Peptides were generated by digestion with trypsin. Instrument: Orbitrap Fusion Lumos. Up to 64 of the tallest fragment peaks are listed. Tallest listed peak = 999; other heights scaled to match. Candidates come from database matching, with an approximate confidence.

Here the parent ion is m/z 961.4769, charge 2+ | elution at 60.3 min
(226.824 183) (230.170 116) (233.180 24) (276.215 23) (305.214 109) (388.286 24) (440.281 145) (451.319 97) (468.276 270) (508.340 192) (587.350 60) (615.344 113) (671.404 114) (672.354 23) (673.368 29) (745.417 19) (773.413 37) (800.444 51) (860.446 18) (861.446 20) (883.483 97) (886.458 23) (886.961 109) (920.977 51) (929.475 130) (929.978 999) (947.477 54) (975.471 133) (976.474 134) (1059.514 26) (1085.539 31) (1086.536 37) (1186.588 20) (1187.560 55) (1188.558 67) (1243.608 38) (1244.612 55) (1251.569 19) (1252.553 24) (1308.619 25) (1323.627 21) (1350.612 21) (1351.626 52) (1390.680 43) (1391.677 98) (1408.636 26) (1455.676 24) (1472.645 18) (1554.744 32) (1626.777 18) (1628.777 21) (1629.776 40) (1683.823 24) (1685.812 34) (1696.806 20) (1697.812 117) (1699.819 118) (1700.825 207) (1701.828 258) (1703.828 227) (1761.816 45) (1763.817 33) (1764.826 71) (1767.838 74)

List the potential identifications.
  [TMTpro]-YFGTSDM[Oxidation]EYGK[TMTpro], confident

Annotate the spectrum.
* 305.214 = whole tag
* 440.281 = a1
* 451.319 = y1
* 468.276 = b1
* 508.340 = y2
* 587.350 = a2
* 615.344 = b2
* 671.404 = y3
* 745.417 = a4
* 773.413 = b4
* 800.444 = y4
* 860.446 = b5
* 861.446 = b5 iso1
* 883.483 = y5-64
* 929.475 = y5-18
* 947.477 = y5
* 975.471 = b6
* 976.474 = b6 iso1
* 1085.539 = y7-64
* 1086.536 = y7-64 iso1
* 1186.588 = y8-64
* 1243.608 = y9-64
* 1244.612 = y9-64 iso1
* 1350.612 = b9-64
* 1390.680 = y10-64